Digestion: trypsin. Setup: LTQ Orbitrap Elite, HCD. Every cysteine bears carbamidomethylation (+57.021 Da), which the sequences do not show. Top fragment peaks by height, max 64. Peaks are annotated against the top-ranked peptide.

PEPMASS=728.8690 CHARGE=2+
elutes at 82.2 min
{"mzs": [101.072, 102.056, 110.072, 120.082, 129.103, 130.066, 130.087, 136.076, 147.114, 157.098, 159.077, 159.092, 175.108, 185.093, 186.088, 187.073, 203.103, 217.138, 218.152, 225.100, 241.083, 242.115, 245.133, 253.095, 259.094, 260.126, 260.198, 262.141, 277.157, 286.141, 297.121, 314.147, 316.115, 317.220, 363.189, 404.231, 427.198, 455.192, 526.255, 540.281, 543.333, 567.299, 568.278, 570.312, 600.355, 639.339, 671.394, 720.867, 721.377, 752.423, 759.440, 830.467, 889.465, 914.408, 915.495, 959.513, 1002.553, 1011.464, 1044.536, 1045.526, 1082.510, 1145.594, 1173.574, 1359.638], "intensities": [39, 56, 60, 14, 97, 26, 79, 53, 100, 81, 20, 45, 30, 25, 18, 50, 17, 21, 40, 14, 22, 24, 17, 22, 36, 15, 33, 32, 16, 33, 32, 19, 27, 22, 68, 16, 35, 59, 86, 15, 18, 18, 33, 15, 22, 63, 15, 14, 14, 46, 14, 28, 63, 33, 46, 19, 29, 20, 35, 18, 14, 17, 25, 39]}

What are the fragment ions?
mz,ion
147.114,y1
129.103,y1-H2O
130.087,y1-NH3
889.465,y8
110.072,imm(H)
455.192,b4
159.092,imm(W)
427.198,a4
568.278,b5
260.198,y2
914.408,b9
175.108,a2
1002.553,y9
185.093,b2-H2O
600.355,y5
1011.464,b10
543.333,y4
203.103,b2
540.281,a5
671.394,y6
570.312,y10++

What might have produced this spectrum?
* TTDHISMAGPWLK	99%

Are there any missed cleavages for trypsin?
Zero missed sites.